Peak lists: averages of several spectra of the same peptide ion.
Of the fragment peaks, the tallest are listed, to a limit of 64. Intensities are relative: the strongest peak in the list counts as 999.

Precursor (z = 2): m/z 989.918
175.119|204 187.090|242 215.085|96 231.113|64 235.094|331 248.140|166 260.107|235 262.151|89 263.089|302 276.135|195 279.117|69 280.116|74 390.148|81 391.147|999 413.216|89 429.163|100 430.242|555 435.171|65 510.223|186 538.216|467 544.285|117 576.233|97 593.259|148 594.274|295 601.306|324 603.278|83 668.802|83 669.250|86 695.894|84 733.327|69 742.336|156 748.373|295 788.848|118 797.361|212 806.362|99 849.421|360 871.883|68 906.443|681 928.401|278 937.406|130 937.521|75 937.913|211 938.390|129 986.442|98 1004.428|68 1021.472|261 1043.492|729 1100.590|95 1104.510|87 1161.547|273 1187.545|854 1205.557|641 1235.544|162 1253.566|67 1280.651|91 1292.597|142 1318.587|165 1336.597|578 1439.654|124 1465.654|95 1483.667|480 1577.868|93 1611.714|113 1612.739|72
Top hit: MMQFM(+57.02)TMDGTFGNPASR
ID confidence: 0.75
Other candidates: MMQFMTM(+57.02)DGTFGNPASR (0.25)
Too few site-determining ions to place the modification firmly.
Protein's organism: Escherichia coli
Ions assigned under the best match: 391.147: b3; 906.443: y9; 430.242: y4; 538.216: b4; 849.421: y8; 235.094: a2; 601.306: y6; 263.089: b2; 748.373: y7; 1021.472: y10; 175.119: y1; 510.223: a4; 1235.544: y12-18; 544.285: y5; 262.151: y2; 413.216: y4-17; 1253.566: y12

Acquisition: Sampled organism(s): Escherichia coli. Ions fragmented via HCD.